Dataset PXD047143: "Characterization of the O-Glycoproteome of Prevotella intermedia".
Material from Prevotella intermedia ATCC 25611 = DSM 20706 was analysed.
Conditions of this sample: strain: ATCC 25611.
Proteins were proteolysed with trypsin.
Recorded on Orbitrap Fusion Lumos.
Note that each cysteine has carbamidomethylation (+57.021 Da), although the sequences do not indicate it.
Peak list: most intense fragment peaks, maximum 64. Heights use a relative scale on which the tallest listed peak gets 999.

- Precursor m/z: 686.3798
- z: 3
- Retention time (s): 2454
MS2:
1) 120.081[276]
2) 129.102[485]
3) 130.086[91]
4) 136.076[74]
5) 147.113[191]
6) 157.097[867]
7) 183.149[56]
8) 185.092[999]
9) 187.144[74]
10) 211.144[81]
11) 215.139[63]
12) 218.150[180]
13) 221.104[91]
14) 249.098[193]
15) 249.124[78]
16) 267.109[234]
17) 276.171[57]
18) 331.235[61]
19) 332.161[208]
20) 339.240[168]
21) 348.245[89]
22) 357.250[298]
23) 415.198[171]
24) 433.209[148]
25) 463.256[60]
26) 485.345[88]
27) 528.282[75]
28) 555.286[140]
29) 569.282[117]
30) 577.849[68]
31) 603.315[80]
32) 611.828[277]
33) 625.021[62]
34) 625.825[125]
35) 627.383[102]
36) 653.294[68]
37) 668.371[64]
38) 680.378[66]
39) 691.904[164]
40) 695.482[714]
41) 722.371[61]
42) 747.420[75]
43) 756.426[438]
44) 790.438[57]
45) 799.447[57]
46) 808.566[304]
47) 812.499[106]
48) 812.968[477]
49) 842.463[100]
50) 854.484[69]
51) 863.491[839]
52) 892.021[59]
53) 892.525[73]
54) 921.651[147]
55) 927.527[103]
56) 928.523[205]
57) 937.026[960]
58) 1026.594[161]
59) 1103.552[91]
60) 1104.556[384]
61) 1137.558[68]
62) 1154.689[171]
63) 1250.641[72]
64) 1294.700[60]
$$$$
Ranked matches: {"[Delta:H(2)C(2)]-SAFTLEEVKVDRPEVIAK": "leaning"}
Neutral mass: 2056.118 Da
Ion assignments: b2+ (185.092), y16++ (937.026), a2+ (157.097), y15++ (863.491), y1-H2O+ (129.102), y14++ (812.968), y13++ (756.426), imm F (120.081), b3+ (332.161), y1+ (147.113), y2+ (218.150), y10+ (1154.689), b4-H2O+ (415.198), y12++ (691.904), y9+ (1026.594), b4+ (433.209), y7+ (812.499), y8+ (927.527), y11++ (627.383), y1-NH3+ (130.086), int FT (249.124), y13-H2O++ (747.420), b5-H2O+ (528.282), int TL-CO (187.144), y15-H2O++ (854.484), y10++ (577.849), parent-H2O+++ (680.378), int TL (215.139), y16+++ (625.021), y3+ (331.235)